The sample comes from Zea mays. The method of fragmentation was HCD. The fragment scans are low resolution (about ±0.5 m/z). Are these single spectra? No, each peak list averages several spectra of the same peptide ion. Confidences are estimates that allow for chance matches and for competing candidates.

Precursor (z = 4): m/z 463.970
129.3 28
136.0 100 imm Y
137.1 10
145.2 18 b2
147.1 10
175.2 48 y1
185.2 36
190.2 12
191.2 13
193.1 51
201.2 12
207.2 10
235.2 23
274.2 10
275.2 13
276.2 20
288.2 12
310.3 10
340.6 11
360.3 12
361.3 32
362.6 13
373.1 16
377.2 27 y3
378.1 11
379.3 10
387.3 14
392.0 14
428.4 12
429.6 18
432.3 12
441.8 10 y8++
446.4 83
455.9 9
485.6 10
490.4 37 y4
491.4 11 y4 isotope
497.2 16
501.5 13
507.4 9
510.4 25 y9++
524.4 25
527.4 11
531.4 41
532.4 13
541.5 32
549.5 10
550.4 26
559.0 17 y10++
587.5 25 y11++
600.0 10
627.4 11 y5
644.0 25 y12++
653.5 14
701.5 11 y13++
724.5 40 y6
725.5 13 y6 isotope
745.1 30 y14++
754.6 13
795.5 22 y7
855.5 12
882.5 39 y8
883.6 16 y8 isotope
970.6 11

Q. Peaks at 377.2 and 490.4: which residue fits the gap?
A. Gap 113.2: leucine or isoleucine (L/I), residue mass 113.1.

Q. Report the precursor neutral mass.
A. The m/z less the proton mass (1.00728), all multiplied by 4, is 1851.851 Da.

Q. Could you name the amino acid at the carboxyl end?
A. Arginine, R.

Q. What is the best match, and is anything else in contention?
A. GSGYSDLGPHSAPHLSDR [99%]

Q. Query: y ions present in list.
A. y1, y3, y4, y5, y6, y7, y8, y9, y10, y11, y12, y13 and y14.

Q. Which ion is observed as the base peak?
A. The peak at m/z 136.0 is imm Y: the immonium ion of tyrosine.

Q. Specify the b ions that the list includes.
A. b2.

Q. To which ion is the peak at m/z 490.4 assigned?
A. The ion observed at m/z 490.4 is y4. It represents the last 4 residues (LSDR), charge 1+.